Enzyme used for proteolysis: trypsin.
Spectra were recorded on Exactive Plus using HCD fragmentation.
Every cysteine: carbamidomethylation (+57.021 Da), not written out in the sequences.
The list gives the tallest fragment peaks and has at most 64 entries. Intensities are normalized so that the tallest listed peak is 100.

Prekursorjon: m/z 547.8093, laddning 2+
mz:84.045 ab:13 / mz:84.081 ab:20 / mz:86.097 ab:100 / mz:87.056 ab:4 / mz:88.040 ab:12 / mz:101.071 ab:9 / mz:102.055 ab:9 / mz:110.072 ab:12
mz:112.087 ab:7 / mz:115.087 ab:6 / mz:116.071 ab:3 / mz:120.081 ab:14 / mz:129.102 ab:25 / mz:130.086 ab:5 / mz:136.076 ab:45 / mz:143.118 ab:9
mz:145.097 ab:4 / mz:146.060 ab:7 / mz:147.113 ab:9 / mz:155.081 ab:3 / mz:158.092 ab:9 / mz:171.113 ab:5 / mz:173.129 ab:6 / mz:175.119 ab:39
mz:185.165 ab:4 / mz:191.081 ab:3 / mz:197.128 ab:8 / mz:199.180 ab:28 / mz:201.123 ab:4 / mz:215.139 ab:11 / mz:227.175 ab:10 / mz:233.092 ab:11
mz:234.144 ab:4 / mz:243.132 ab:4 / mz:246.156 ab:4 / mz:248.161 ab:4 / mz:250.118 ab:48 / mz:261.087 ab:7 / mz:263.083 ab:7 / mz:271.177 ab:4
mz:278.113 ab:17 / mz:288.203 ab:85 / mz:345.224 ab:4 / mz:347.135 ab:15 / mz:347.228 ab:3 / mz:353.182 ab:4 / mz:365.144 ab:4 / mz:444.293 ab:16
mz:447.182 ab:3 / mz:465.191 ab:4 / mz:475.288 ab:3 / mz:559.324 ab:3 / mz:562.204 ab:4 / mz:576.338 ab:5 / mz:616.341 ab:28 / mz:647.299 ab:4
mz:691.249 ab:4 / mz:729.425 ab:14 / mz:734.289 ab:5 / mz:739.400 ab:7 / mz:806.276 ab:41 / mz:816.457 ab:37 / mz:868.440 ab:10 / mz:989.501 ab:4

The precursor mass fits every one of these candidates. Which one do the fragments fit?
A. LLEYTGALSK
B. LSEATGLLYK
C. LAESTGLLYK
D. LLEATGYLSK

Chosen: A (LLEYTGALSK). How many b and y ions match? 8 for A, 2 for B, 1 for C and 6 for D.

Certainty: 99%
Identified fragments: y1 147.11; y2 234.14; y3 347.23; y5 475.29; y6 576.34; y7 739.40; y8 868.44; b2 227.18; y1-H2O 129.10; y1-NH3 130.09; a2 199.18; imm(E-H2O) 84.05; imm(K-NH3) 84.08; imm(L/I) 86.10; imm(E) 102.06; imm(Y) 136.08
Another precursor seems to contribute: NYSIGDVVAR, 2+, precursor 547.29. Ions: y1 175.12; y2 246.16; b2 278.11; y3 345.22; b3 365.14; y4 444.29; y6 616.34; y7 729.43; y8 816.46